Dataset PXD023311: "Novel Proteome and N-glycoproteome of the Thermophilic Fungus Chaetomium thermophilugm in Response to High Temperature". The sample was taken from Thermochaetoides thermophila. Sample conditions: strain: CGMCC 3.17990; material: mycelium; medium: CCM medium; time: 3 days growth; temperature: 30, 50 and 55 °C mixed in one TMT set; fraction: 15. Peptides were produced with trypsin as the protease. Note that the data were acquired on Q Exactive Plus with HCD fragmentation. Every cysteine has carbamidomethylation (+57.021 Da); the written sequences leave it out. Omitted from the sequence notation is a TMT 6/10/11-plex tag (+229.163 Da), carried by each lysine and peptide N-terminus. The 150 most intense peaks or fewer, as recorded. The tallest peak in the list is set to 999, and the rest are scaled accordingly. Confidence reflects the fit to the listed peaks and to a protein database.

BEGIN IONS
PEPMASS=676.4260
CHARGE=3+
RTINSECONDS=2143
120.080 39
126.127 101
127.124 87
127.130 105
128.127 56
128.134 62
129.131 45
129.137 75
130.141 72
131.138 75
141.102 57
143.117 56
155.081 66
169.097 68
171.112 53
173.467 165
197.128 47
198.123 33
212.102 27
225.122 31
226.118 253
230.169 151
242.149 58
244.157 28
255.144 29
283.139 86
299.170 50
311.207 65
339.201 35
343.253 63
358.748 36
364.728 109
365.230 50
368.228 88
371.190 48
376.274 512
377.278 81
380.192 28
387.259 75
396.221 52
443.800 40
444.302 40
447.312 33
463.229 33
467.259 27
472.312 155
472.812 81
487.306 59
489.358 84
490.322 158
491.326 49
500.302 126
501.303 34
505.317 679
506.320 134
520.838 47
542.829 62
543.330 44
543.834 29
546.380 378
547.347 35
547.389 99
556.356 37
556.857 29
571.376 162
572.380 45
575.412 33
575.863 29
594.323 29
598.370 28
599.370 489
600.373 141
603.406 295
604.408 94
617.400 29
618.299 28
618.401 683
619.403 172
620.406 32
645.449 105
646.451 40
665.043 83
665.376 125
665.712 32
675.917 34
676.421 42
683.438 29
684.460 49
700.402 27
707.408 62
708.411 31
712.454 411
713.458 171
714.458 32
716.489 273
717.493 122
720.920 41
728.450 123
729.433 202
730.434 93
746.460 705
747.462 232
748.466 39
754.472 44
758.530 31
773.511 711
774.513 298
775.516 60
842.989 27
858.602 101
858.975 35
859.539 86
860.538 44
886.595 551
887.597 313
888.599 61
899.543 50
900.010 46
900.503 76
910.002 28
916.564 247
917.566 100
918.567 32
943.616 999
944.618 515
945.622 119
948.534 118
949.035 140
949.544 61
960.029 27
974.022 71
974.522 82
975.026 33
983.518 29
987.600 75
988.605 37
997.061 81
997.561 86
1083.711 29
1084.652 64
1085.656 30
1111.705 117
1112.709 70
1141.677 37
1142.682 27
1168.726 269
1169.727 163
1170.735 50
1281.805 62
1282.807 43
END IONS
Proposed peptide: LFILGLGPAGIQLEK (confident)
PTMs: only the fixed ones
Intensity explained: 71%
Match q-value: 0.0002
Precursor neutral mass: 2026.256 Da
Order not shown by the fragments: none
Peak assignments: 376.274 (y_1), 505.317 (y_2), 618.401 (y_3), 746.460 (y_4), 859.539 (y_5), 916.564 (y_6), 987.600 (y_7), 1084.652 (y_8), 542.829 (y_8²⁺), 1141.677 (y_9), 343.253 (b_1), 490.322 (b_2), 603.406 (b_3), 716.489 (b_4), 773.511 (b_5), 886.595 (b_6), 943.616 (b_7), 1111.705 (b_9), 1168.726 (b_10), 1281.805 (b_11), 487.306 (y_2-H2O), 244.157 (y_2-H2O²⁺), 728.450 (y_4-H2O), 729.433 (y_4-NH3), 364.728 (y_4-H2O²⁺), 899.543 (y_6-NH3), 472.312 (b_2-H2O), 575.412 (a_3), 858.602 (a_6), 1083.711 (a_9), 676.421 (prec³⁺), 141.102 (internal PA-CO), 143.117 (internal LG-CO), 155.081 (internal GP), 169.097 (internal PA), 171.112 (internal LG), 226.118 (internal GPA), 242.149 (internal IQ), 283.139 (internal GPAG), 299.170 (internal GIQ), 339.201 (internal LGPA), 371.190 (internal QLE), 467.259 (internal PAGIQ), 120.080 (imm. F), 230.169 (cleaved tag), 126.127 (reporter ion), 127.124 (reporter ion), 127.130 (reporter ion), 128.127 (reporter ion), 128.134 (reporter ion), 129.131 (reporter ion), 129.137 (reporter ion), 130.141 (reporter ion), 131.138 (reporter ion), 365.230 (y_4-H2O²⁺ iso1), 377.278 (y_1 iso1), 491.326 (b_2 iso1), 506.320 (y_2 iso1), 543.330 (y_8²⁺ iso1), 543.834 (y_8²⁺ iso2), 604.408 (b_3 iso1), 619.403 (y_3 iso1), 620.406 (y_3 iso2), 717.493 (b_4 iso1), 730.434 (y_4-NH3 iso1), 747.462 (y_4 iso1), 748.466 (y_4 iso2), 774.513 (b_5 iso1), 775.516 (b_5 iso2), 860.538 (y_5 iso1), 887.597 (b_6 iso1), 888.599 (b_6 iso2), 917.566 (y_6 iso1), 918.567 (y_6 iso2), 944.618 (b_7 iso1), 945.622 (b_7 iso2), 988.605 (y_7 iso1), 1085.656 (y_8 iso1), 1112.709 (b_9 iso1), 1142.682 (y_9 iso1), 1169.727 (b_10 iso1), 1170.735 (b_10 iso2), 1282.807 (b_11 iso1)